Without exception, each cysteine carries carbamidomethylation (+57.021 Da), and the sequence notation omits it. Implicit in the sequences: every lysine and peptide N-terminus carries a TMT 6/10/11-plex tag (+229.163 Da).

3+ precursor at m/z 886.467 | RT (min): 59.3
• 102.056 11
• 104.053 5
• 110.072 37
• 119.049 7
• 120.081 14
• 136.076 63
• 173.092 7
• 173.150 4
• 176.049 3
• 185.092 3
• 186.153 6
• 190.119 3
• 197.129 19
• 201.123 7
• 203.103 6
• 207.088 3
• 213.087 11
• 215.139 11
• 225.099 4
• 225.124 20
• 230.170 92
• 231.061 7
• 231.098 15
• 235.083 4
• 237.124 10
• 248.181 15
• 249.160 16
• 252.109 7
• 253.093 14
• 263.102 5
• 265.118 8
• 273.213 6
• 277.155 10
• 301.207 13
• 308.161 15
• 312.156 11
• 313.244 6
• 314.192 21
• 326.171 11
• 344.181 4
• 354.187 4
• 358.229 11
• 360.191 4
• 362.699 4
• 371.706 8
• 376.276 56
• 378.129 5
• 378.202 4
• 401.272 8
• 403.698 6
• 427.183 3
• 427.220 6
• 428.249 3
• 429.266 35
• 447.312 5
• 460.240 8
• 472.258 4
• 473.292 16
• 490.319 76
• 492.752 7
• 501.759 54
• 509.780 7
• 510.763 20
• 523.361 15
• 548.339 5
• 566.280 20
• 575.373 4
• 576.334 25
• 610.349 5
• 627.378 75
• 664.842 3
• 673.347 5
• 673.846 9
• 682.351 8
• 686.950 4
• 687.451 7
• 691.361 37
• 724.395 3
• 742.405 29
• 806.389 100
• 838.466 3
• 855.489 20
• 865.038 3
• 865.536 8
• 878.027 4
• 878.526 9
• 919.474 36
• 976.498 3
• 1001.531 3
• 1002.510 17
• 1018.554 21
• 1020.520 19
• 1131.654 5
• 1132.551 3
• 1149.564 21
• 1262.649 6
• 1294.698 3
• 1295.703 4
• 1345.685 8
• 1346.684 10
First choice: AGAFDDLTELTYLYLDHNK
Probability: 0.99
Runners-up: -
Mods: only the fixed ones | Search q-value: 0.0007 | Protein match: Chondroadherin (Chad, O55226) | Residues: 115-133
Ions assigned: 102.056 -> immonium E, 110.072 -> immonium H, 120.081 -> immonium F, 136.076 -> immonium Y, 197.129 -> internal LT-H2O, 203.103 -> internal TE-CO, 213.087 -> internal TE-H2O, 215.139 -> internal LT, 225.099 -> internal DH-CO, 230.170 -> cleaved tag, 231.061 -> internal DD, 231.098 -> internal TE, 237.124 -> internal TY-CO, 249.160 -> internal YL-CO, 252.109 -> internal HN, 253.093 -> internal DH, 263.102 -> internal FD, 265.118 -> internal TY, 273.213 -> a1, 277.155 -> internal YL, 301.207 -> b1, 314.192 -> y3²⁺, 326.171 -> internal LTE-H2O, 344.181 -> internal LTE, 358.229 -> b2, 360.191 -> internal LTY-H2O, 362.699 -> y4-H2O²⁺, 371.706 -> y4²⁺, 376.276 -> y1, 378.129 -> internal FDD, 378.202 -> internal LTY, 401.272 -> a3, 428.249 -> y5²⁺, 429.266 -> b3, 473.292 -> y2-NH3, 490.319 -> y2, 509.780 -> y6²⁺, 548.339 -> a4, 576.334 -> b4, 610.349 -> y3-NH3, 627.378 -> y3, 673.347 -> b5-H2O, 691.361 -> b5, 724.395 -> y4-H2O, 742.405 -> y4, 806.389 -> b6, 838.466 -> y5-NH3, 855.489 -> y5, 919.474 -> b7, 1001.531 -> y6-NH3, 1002.510 -> b8-H2O, 1018.554 -> y6, 1020.520 -> b8, 1132.551 -> b18-H2O²⁺, 1149.564 -> b9, 1262.649 -> b10, 1294.698 -> y8, 1295.703 -> y8 13C, 1345.685 -> b11-H2O, 1346.684 -> b11-H2O 13C

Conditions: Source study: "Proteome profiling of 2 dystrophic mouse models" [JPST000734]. Sample source (organism): Mus musculus. Conditions of this sample: strain: C57BL/6 background; material: tibialis anterior muscle; health: mixed: healthy and Duchenne muscular dystrophy models; time: 16 weeks of age; multiplexed genotypes: wild type, mdx, mdx52 (3 mice each); fraction: IEF fraction 28. Proteins were digested with trypsin. For these measurements the instrument was Q Exactive and fragmentation was done by HCD.